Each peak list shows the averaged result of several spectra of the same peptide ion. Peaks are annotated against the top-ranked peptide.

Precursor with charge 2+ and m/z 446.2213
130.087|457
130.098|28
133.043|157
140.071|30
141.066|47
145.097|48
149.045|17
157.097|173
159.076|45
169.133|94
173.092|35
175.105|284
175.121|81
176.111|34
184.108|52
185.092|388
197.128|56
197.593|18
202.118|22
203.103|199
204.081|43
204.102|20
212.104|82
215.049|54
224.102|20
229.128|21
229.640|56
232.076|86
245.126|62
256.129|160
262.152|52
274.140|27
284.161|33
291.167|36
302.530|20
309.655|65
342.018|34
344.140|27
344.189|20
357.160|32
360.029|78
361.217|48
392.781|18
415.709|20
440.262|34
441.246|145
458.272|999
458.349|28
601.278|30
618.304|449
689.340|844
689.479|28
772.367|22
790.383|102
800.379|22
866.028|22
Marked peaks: {"175.12": "y1+", "262.15": "y2+", "361.22": "y3+", "458.27": "y4+", "229.64": "y4++", "618.30": "y5+", "309.66": "y5++", "689.34": "y6+", "790.38": "y7+", "203.10": "b2+", "274.14": "b3+", "245.13": "y2-NH3+", "440.26": "y4-H2O+", "441.25": "y4-NH3+", "601.28": "y5-NH3+", "185.09": "b2-H2O+", "256.13": "b3-H2O+", "175.11": "a2+", "145.10": "internal TA-CO", "169.13": "internal PV-CO", "173.09": "internal TA", "197.13": "internal PV", "204.08": "internal AC[+57.0215]-CO", "232.08": "internal AC[+57.0215]", "284.16": "internal PVS", "357.16": "internal C[+57.0215]PV", "133.04": "immonium C(cam)", "176.11": "a2+ isotope", "204.10": "b2+ isotope"}
Interpretation: TTAC[+57.0215]PVSR [confident, 99%]
Modifications: carbamidomethylation on C4
Calculated monoisotopic mass: 890.4280 Da
Explained intensity: 76%
Bonds covered: 7 of 7
Order not fixed by the main ion series: none

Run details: Sample organism: Escherichia coli. The peptide ions were fragmented by HCD.